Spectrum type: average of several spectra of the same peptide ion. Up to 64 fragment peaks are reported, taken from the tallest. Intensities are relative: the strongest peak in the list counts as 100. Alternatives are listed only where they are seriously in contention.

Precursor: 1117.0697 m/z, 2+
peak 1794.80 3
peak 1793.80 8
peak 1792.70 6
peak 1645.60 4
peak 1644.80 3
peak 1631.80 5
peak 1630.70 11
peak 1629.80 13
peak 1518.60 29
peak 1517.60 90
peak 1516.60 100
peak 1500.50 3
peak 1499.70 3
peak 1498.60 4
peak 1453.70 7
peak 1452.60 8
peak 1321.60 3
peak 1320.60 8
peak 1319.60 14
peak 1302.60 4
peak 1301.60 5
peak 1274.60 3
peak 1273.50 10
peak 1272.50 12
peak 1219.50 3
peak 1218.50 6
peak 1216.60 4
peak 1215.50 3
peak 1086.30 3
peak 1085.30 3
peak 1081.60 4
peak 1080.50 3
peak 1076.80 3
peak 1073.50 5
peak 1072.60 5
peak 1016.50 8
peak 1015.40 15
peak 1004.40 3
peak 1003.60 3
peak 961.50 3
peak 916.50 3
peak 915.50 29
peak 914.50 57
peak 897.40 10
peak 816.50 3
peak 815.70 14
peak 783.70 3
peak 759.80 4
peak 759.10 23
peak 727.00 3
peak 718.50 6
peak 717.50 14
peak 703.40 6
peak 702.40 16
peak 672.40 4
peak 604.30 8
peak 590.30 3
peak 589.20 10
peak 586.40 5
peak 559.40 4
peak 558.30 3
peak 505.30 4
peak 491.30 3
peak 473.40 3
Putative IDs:
* LDLVYLPM(+15.99)GVTTPDIWGGNR (confidence 0.99)
Modified residues: oxidation on M8 | Elemental formula: C101H157N25O30S | Calculated monoisotopic mass: 2232.1249 Da | Explained intensity: 78% | Protein: Quinoprotein glucose dehydrogenase (gcd, P15877) | Order not shown by the fragments: L1-V4, P7-M8, V10-T11, P13-D14, W16-R20
Interpreted peaks:
- 1516.60: y14
- 1517.60: y14 M+1
- 914.50: y8
- 915.50: y8 M+1
- 759.10: y14++
- 702.40: y6
- 1015.40: y9
- 815.70: y15++
- 717.50: b6
- 1319.60: b12
- 1629.80: y15
- 1272.50: y12
- 1630.70: y15 M+1
- 897.40: y8-NH3 or y16++
- 1273.50: y12 M+1
- 589.20: y5
- 604.30: b5
- 1320.60: b12 M+1
- 1016.50: y9 M+1
- 703.40: y6 M+1
- 718.50: b6 M+1
- 1218.50: b11
- 1792.70: y16
- 1301.60: b12-H2O
- 586.40: b5-H2O
- 1498.60: y14-H2O
- 1302.60: b12-H2O M+1
- 590.30: y5 M+1
- 1644.80: b15
- 1219.50: b11 M+1
- 1215.50: y11
- 961.50: b8

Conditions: Material from Escherichia coli was analysed. Which fragmentation method? CID. Fragments were measured at unit resolution, so match them within 0.5 m/z.